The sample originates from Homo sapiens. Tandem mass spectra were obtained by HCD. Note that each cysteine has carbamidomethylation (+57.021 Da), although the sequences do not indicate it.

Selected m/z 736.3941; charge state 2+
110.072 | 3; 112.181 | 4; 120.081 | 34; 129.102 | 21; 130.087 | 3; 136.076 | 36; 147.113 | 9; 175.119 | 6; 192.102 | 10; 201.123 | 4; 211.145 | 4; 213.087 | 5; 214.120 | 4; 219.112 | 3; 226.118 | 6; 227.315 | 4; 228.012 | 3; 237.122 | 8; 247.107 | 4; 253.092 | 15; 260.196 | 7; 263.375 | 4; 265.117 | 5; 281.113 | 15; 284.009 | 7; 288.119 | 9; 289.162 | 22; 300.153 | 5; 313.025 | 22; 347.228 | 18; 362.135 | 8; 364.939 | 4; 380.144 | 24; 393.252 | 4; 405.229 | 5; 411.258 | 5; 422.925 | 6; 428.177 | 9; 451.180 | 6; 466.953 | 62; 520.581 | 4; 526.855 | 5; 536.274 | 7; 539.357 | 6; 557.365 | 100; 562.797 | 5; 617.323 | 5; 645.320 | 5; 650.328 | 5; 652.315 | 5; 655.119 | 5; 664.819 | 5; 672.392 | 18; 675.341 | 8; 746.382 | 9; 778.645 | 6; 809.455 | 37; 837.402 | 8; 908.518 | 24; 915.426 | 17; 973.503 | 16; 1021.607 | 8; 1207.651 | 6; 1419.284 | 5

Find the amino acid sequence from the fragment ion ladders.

A precursor at m/z 736.3941 with charge 2+ means a neutral mass of 1470.774 Da.

y series (read from the C-terminus; start 19.018, water plus a proton):
y1 147.113: +128.095 = K
y2 260.196: +113.083 = L/I
y3 347.228: +87.032 = S
y5 557.365: +210.137 = a gap, perhaps L/I + P
y6 672.392: +115.027 = D
y7 809.455: +137.063 = H
y8 908.518: +99.063 = V
y9 1021.607: +113.089 = L/I
Spacing between the final y ion and MH+: 450.17 = a gap, not read here

b series, reading in from the N-terminus, initial value a proton (1.007):
b2 265.117: +264.110 = a gap, perhaps T + Y
b3 380.144: +115.027 = D
b4 451.180: +71.036 = A
b? 915.426: +464.246 = a gap, not read here

Reading, N- to C-terminus: (264.110 Da)DALVHD(210.137 Da)SLK (unresolved stretches are given as masses). Any L could be I.

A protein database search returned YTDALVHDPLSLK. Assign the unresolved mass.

264.110 = YT (calculated 264.111)
210.137 = PL (calculated 210.137)
Its calculated mass is 1470.772 Da, and the precursor gives 1470.774.

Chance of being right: 99%
Matched peaks: immonium H (110.072), y1-H2O (129.102), y1-NH3 (130.087), immonium Y (136.076), y1 (147.113), int. LS (201.123), int. PL (211.145), int. DP (213.087), a2 (237.122), b2-H2O (247.107), int. HD (253.092), y2 (260.196), b2 (265.117), int. TDA (288.119), int. DAL (300.153), y3 (347.228), b3-H2O (362.135), b3 (380.144), y7²⁺ (405.229), int. PLSL (411.258), b4 (451.180), y5-H2O (539.357), y5 (557.365), b6-H2O (645.320), y6 (672.392), y7 (809.455), y8 (908.518), b8 (915.426), y9 (1021.607)